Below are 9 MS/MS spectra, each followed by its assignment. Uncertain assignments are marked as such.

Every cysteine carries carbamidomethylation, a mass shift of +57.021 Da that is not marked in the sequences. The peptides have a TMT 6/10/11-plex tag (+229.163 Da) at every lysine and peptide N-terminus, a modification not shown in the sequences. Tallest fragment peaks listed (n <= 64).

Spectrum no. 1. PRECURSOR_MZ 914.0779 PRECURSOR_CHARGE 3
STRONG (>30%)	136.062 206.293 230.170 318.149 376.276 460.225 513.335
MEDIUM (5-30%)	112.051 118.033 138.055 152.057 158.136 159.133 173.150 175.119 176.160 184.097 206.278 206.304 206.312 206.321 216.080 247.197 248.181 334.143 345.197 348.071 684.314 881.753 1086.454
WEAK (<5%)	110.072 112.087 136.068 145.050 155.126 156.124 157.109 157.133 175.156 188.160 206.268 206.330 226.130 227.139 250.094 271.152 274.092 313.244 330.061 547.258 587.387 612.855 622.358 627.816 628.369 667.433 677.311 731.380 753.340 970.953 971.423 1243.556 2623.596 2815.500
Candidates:
  DDSHSAEDS[Phospho]EDEKEDHK (95%)
Identified fragments: 110.07 (imm H), 230.17 (whole tag), 345.20 (b1), 376.28 (y1), 460.23 (b2), 513.34 (y2), 547.26 (b3), 622.36 (y6++), 628.37 (y3), 684.31 (b4), 731.38 (int EDEK), 753.34 (b5-H2O), 971.42 (b7), 1086.45 (b8)

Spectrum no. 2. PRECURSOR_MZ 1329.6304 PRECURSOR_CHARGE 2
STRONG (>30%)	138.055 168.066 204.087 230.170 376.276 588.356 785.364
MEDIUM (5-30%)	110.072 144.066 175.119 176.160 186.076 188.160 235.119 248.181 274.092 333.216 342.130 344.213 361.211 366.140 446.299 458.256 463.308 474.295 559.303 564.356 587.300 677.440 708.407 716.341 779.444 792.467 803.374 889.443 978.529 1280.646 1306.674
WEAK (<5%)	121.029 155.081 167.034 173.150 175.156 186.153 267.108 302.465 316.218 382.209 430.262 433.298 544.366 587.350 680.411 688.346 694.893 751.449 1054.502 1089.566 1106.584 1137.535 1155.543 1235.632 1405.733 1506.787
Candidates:
  NNEES[Phospho]PTATVAEQGEDITSK (55%)
  NNEESPT[Phospho]ATVAEQGEDITSK (40%)
Identified fragments (top candidate): 230.17 (whole tag), 316.22 (a1), 344.21 (b1), 376.28 (y1), 430.26 (a2), 458.26 (b2), 463.31 (y2), 559.30 (a3), 564.36 (y3), 587.30 (b3), 677.44 (y4), 688.35 (a4), 716.34 (b4), 785.36 (b5-H3PO4), 792.47 (y5), 978.53 (y7), 1054.50 (b8-H3PO4), 1089.57 (y8-NH3), 1106.58 (y8), 1155.54 (b9-H3PO4), 1235.63 (y9), 1280.65 (prec-H3PO4++), 1306.67 (y10), 1405.73 (y11), 1506.79 (y12)

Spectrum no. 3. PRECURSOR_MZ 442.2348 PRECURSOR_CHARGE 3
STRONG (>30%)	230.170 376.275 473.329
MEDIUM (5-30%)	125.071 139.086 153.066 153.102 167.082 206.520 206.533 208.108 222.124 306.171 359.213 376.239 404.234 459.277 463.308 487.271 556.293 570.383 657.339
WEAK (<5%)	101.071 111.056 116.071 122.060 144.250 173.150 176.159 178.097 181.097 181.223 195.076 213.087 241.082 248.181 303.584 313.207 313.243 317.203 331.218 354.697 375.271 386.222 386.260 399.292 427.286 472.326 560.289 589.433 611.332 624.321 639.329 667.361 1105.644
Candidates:
  EQS[Phospho]TPPK (45%)
  SSSS[Phospho]PPPK (35%)
  SSS[Phospho]SPPPK (5%)
Identified fragments (top candidate): 101.07 (imm Q), 230.17 (whole tag), 331.22 (a1), 359.21 (b1), 376.28 (y1), 459.28 (a2), 473.33 (y2), 487.27 (b2), 556.29 (b3-H3PO4), 570.38 (y3), 657.34 (b4-H3PO4)

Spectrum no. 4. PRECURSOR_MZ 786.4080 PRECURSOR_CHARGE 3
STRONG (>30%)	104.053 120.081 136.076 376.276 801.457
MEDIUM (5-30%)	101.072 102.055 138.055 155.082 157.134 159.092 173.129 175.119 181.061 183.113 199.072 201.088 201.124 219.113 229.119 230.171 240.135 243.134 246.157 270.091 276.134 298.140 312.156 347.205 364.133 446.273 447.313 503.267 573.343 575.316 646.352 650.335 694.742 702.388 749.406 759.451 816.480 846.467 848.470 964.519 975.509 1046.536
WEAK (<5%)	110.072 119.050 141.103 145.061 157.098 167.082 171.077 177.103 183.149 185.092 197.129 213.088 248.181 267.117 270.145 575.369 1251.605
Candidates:
  TIEEVYMSSIESLAEVTAR (99%)
Identified fragments: 102.06 (imm E), 104.05 (imm M), 136.08 (imm Y), 173.13 (int SI-CO), 175.12 (y1), 183.11 (int SI-H2O), 201.09 (int AE), 201.12 (int SI), 229.12 (int EV), 230.17 (whole tag), 243.13 (int IE), 246.16 (y2), 347.21 (y3), 446.27 (y4), 573.34 (b3), 575.32 (y5), 646.35 (y6), 702.39 (b4), 801.46 (b5), 846.47 (y8), 964.52 (b6), 975.51 (y9), 1251.61 (b9-H2O)

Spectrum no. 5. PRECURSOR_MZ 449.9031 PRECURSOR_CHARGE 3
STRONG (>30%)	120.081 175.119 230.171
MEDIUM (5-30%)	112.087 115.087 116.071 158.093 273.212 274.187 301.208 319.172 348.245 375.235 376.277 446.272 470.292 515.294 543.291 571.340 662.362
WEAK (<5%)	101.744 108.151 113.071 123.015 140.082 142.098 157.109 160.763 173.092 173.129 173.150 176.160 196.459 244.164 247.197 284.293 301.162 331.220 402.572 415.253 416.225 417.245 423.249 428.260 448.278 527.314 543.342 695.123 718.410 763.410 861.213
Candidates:
  TRTFS[Phospho]ATVR (99%)
Identified fragments: 112.09 (imm R-NH3), 120.08 (imm F), 157.11 (y1-H2O), 158.09 (y1-NH3), 173.09 (int AT), 175.12 (y1), 230.17 (whole tag), 244.16 (b2++), 274.19 (y2), 331.22 (b1), 375.24 (y3), 417.25 (prec-H3PO4+++), 428.26 (y4-H2O), 446.27 (y4), 470.29 (b2-NH3), 515.29 (y5-H3PO4), 571.34 (b3-NH3), 662.36 (y6-H3PO4), 718.41 (b4-NH3), 763.41 (y7-H3PO4)

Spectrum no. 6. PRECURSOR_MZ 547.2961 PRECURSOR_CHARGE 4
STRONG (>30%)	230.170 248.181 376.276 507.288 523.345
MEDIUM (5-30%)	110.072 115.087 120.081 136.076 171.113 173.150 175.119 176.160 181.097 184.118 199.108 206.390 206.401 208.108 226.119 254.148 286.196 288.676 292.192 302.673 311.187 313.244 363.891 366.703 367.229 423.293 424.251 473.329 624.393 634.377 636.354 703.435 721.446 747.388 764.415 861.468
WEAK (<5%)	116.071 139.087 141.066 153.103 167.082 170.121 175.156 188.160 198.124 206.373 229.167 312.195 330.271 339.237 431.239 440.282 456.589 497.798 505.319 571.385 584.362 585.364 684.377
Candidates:
  HGT[Phospho]PQKYDPTFK (99%)
Identified fragments: 110.07 (imm H), 120.08 (imm F), 136.08 (imm Y), 171.11 (int PT-CO), 181.10 (int PT-H2O), 184.12 (b1++), 198.12 (int PQ-CO), 199.11 (int PT), 226.12 (int PQ), 230.17 (whole tag), 254.15 (b3-H3PO4++), 302.67 (b4-H3PO4++), 339.24 (a1), 366.70 (b5-H3PO4++), 367.23 (b1), 376.28 (y1), 424.25 (b2), 507.29 (b3-H3PO4), 523.35 (y2), 624.39 (y3), 636.35 (int KYD), 684.38 (b8-H3PO4++), 703.44 (y4-H2O), 721.45 (y4), 764.42 (int QKYD), 861.47 (int PQKYD)

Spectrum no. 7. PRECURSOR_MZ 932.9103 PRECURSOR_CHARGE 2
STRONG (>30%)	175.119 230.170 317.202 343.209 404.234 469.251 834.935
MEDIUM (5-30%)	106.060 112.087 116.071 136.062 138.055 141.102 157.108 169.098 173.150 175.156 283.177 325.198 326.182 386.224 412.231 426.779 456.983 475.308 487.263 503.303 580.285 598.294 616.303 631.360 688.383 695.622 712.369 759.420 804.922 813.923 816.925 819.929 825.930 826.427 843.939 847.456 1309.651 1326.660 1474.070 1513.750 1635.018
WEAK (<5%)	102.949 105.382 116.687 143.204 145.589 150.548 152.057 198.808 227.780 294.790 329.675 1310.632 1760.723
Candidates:
  SSVQGAS[Phospho]SREGS[Phospho]PAR (55%)
  SSVQGASS[Phospho]REGS[Phospho]PAR (40%)
Identified fragments (top candidate): 112.09 (imm R-NH3), 141.10 (int PA-CO), 157.11 (y1-H2O), 169.10 (int PA), 175.12 (y1), 230.17 (whole tag), 317.20 (b1), 325.20 (y3-H2O), 326.18 (y3-NH3), 343.21 (y3), 386.22 (b2-H2O), 404.23 (b2), 412.23 (y4-H3PO4), 469.25 (y5-H3PO4), 475.31 (a3), 503.30 (b3), 598.29 (y6-H3PO4), 631.36 (b4), 688.38 (b5), 759.42 (b6)

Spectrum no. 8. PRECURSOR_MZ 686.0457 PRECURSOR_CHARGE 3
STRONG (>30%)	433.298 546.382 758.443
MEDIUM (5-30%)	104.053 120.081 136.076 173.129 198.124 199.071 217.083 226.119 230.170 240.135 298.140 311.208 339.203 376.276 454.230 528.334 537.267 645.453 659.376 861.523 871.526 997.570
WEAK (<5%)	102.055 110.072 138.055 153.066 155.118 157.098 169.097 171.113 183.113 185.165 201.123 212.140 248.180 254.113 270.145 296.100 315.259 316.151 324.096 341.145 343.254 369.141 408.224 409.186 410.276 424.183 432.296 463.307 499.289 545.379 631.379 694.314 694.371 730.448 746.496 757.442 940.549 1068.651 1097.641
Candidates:
  LGQMVLS[Phospho]GVDTVLGK isolated at M+1 (90%)
Identified fragments: 104.05 (imm M), 157.10 (int GV), 171.11 (int LG), 173.13 (int TV-CO), 183.11 (int TV-H2O), 199.07 (int DT-H2O), 201.12 (int TV), 217.08 (int DT), 230.17 (whole tag), 298.14 (int VDT-H2O), 315.26 (a1), 316.15 (int VDT), 324.10 (int S[Phospho]GV), 343.25 (b1), 376.28 (y1), 433.30 (y2), 528.33 (b3), 546.38 (y3), 631.38 (a4), 645.45 (y4), 659.38 (b4), 730.45 (a5), 746.50 (y5), 758.44 (b5), 861.52 (y6), 871.53 (b6), 940.55 (b7-H3PO4), 997.57 (b8-H3PO4)

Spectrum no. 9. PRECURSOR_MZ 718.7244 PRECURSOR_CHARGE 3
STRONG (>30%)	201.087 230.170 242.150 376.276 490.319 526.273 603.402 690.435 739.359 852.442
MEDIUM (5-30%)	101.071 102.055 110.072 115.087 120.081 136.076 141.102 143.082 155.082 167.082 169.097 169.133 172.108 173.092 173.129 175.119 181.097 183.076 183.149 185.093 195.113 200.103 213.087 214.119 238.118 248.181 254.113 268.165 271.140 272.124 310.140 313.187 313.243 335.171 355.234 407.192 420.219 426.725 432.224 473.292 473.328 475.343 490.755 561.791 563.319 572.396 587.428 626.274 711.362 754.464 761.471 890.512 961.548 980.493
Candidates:
  ST[Phospho]QLLQAAAAEASLNK (65%)
  S[Phospho]TQLLQAAAAEASLNK (35%)
Identified fragments (top candidate): 101.07 (imm Q), 102.06 (imm E), 214.12 (int AAA), 230.17 (whole tag), 254.11 (int AAE-H2O), 271.14 (int QAA), 272.12 (int AAE), 313.19 (int LQA), 355.23 (int QLL), 376.28 (y1), 473.29 (y2-NH3), 490.32 (y2), 603.40 (y3), 626.27 (b3), 690.44 (y4), 711.36 (a4), 739.36 (b4), 754.46 (b5-H3PO4), 761.47 (y5), 852.44 (b5), 890.51 (y6), 961.55 (y7), 980.49 (b6)

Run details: This sample is of Homo sapiens origin. Run on Q Exactive.